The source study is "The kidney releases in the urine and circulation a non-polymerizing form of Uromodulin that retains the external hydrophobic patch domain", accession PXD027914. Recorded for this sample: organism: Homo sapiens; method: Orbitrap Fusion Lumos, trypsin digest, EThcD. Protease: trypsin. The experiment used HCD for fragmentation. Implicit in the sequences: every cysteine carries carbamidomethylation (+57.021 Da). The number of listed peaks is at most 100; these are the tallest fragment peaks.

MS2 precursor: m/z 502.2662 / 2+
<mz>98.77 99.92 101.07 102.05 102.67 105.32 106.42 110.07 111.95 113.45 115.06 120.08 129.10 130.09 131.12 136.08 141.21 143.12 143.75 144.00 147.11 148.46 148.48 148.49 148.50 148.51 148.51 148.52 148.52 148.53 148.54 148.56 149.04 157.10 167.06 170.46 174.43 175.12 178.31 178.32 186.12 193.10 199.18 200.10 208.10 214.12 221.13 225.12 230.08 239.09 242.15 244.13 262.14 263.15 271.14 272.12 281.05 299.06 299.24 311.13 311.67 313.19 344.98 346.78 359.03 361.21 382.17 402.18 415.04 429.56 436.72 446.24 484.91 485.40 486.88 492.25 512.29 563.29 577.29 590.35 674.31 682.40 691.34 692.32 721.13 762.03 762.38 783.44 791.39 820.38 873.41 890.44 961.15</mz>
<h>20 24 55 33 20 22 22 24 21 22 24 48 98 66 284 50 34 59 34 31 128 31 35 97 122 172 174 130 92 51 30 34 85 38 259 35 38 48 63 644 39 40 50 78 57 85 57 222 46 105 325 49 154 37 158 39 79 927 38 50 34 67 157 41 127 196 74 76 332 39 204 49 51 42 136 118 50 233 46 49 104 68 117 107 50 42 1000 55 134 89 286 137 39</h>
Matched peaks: 147.11 -> y1 +K; 262.14 -> y2 +D; 361.21 -> y3 +V; 492.25 -> y4 +M; 563.29 -> y5 +A; 691.34 -> y6 +Q; 762.38 -> y7 +A; 890.44 -> y8 +Q; 242.15 -> b2 +LQ; 313.19 -> b3 +A; 129.10 -> y1-H2O; 130.09 -> y1-NH3; 244.13 -> y2-H2O; 674.31 -> y6-NH3; 873.41 -> y8-NH3; 436.72 -> y8-H2O^2; 225.12 -> b2-NH3; 271.14 -> internal-AQA; 402.18 -> internal-AQAM; 101.07 -> Q immonium
First choice: LQAQAMVDK, probability 99%
Mods: none
Formula: C42H74N12O14S
Mass error: +1.0 ppm
Explained intensity: 37%
Bond coverage: 8 of 8
Measured neutral mass: 1002.518 Da